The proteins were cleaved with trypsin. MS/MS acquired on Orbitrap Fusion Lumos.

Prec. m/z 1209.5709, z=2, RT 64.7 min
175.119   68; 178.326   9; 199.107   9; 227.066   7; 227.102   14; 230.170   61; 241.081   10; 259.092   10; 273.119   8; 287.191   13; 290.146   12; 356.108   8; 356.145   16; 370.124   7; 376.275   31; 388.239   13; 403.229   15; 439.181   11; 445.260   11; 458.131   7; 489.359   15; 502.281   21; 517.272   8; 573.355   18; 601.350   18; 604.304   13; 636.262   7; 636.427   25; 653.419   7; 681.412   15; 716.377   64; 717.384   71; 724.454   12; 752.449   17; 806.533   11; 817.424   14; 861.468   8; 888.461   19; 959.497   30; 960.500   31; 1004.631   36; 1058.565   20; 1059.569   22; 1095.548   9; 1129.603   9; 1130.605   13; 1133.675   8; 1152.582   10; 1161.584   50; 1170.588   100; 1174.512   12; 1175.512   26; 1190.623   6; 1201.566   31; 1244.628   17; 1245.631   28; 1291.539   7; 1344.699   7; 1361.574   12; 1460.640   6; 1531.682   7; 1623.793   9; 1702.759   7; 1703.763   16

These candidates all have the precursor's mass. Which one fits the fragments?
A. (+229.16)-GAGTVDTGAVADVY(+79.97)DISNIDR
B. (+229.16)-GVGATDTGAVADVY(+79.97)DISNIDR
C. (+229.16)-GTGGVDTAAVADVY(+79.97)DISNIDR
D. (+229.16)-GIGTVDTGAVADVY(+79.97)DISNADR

(+229.16)-GTGGVDTAAVADVY(+79.97)DISNIDR, option C. Counting the matched b and y ions gives 13 for A, 13 for B, 20 for C and 3 for D.

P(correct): 99%
Identified fragments:
  175.119 y1
  230.170 whole tag
  273.119 y2-NH3
  287.191 b1
  290.146 y2
  388.239 b2
  403.229 y3
  445.260 b3
  458.131 DVY(+79.97) internal
  502.281 b4
  517.272 y4
  573.355 a5
  601.350 b5
  604.304 y5
  636.262 y10-H2O²⁺
  716.377 b6
  717.384 y6
  817.424 b7
  888.461 b8
  959.497 b9
  960.500 b9+i
  1058.565 b10
  1059.569 b10+i
  1129.603 b11
  1174.512 y9
  1244.628 b12
  1702.759 y15